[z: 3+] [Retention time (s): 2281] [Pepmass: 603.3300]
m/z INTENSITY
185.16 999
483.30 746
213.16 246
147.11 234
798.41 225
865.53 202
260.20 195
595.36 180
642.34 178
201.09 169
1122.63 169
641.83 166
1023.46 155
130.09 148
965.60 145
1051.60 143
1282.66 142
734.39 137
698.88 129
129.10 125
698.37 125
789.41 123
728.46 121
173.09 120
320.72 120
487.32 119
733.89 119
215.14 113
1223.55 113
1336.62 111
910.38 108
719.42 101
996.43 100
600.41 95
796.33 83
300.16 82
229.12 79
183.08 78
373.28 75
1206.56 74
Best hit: LVEALC(cam)AE(cam)HQINLIK (80%); LVEALC(cam)AEH(cam)QINLIK (5%)
Protein match: Small ribosomal subunit protein eS12 (RPS12, P25398); Neutral mass: 1806.968 Da
Peak assignments, taking the likeliest candidate: 129.10 y1-H2O+ | 130.09 y1-NH3+ | 147.11 y1+ | 173.09 internal-EA-CO | 183.08 internal-EA-H2O | 185.16 a2+ | 201.09 internal-EA | 213.16 b2+ | 229.12 internal-VE | 260.20 y2+ | 300.16 internal-VEA | 373.28 y3+ | 487.32 y4+ | 600.41 y5+ | 641.83 y10++ | 698.37 y11++ | 698.88 y11++ isotope | 728.46 y6+ | 733.89 y12++ | 734.39 y12++ isotope | 789.41 y13-H2O++ | 798.41 y13++ | 865.53 y7+ | 1051.60 y8+ | 1122.63 y9+ | 1282.66 y10+

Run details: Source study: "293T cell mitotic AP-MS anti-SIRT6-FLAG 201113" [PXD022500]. Sample species: Homo sapiens. The sample: strain: HEK293T; material: cells; treatment: paclitaxel (mitotic arrest); time: mitosis; medium: DMEM with 10% fetal bovine serum; extract: anti-FLAG immunoprecipitation, in-gel digest. The proteins had been digested by trypsin. Instrument: Q Exactive HF; fragmentation: HCD.